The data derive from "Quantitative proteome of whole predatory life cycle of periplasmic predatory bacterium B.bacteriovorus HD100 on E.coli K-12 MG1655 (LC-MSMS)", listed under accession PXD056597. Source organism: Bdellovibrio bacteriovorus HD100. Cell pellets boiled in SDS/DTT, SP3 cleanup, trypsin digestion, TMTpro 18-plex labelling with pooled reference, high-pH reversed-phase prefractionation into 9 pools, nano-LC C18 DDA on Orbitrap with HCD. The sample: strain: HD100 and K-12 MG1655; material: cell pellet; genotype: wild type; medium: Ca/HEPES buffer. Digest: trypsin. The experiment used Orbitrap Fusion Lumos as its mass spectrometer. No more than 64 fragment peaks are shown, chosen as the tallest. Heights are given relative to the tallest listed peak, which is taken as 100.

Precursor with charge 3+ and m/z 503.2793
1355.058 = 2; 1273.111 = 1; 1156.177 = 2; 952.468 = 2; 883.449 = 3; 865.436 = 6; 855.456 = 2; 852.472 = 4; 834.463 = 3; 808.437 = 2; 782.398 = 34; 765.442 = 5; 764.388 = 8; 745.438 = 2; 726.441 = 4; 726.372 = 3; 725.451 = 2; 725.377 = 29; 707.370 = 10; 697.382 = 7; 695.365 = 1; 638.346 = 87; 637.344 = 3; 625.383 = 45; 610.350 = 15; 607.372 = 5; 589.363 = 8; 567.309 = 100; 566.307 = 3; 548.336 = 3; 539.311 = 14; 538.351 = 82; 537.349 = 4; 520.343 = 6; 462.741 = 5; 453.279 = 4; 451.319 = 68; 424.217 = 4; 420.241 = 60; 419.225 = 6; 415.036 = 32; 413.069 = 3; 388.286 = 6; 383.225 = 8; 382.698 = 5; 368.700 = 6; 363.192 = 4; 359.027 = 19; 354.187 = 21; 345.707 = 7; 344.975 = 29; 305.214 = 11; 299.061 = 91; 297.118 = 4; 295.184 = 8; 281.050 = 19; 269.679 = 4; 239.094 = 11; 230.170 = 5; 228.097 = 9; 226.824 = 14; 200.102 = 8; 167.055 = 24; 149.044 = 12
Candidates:
- [TMTpro]-DFASGTSSK[TMTpro] [high, 99%]
Modified residues: a TMTpro tag on the N-terminus and a TMTpro tag on K9
Molecular formula: C53[13C]14H108N12[15N]4O22
Theoretical neutral mass: 1506.8175 Da
Precursor mass error: -1.0 ppm
Bonds covered: 8 of 8
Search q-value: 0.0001
From protein: Glycerol-3-phosphate dehydrogenase (glpD, Q6MR87)
Order taken from the database: none
Interpreted peaks: 451.32 (y1 +K[TMTpro]) | 538.35 (y2 +S) | 269.68 (y2(2+)) | 625.38 (y3 +S) | 420.24 (b1 +[TMTpro]-D) | 567.31 (b2 +F) | 638.35 (b3 +A) | 725.38 (b4 +S) | 782.40 (b5 +G) | 883.45 (b6 +T) | 520.34 (y2-18) | 607.37 (y3-18) | 765.44 (y5-18) | 383.23 (y5-18(2+)) | 852.47 (y6-18) | 707.37 (b4-18) | 764.39 (b5-18) | 865.44 (b6-18) | 952.47 (b7-18) | 539.31 (a2) | 610.35 (a3) | 697.38 (a4) | 855.46 (a6) | 305.21 (whole tag)